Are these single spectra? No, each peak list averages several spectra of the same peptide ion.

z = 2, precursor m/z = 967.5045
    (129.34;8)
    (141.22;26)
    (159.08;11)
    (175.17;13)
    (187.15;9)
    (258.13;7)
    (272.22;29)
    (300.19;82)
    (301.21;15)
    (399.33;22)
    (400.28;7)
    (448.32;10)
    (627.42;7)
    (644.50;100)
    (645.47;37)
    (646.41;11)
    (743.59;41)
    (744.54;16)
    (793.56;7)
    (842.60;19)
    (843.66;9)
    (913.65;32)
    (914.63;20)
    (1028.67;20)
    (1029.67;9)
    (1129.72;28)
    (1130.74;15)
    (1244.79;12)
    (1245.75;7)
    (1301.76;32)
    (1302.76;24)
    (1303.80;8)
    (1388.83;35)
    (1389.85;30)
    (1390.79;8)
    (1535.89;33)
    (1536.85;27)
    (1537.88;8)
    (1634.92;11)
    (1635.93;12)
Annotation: y1 = 175.17, y4 = 448.32, y6 = 644.50, y7 = 743.59, y8 = 842.60, y9 = 913.65, y10 = 1028.67, y11 = 1129.72, y12 = 1244.79, y13 = 1301.76, y14 = 1388.83, y15 = 1535.89, y16 = 1634.92, b2 = 300.19, b3 = 399.33, y2-H2O = 258.13, y6-NH3 = 627.42, a2 = 272.22, immonium W = 159.08, b3 iso1 = 400.28, y6 iso1 = 645.47, y7 iso1 = 744.54, y8 iso1 = 843.66, y9 iso1 = 914.63, y10 iso1 = 1029.67, y11 iso1 = 1130.74, y12 iso1 = 1245.75, y13 iso1 = 1302.76, y14 iso1 = 1389.85, y15 iso1 = 1536.85, y16 iso1 = 1635.93
Shortlist:
  IWVFSGDTDAVVPVTATR (prob. 99%)
Modifications: none | Formula: C88H136N22O27 | Theoretical neutral mass: 1932.9945 Da | Bonds covered: 13 of 17 | Order not shown by the fragments: I1-W2, P13-V14, T15-T17

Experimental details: Origin (species): Zea mays. The technique used to fragment the peptides was HCD. Low-resolution MS/MS; allow 0.5 m/z on fragment masses.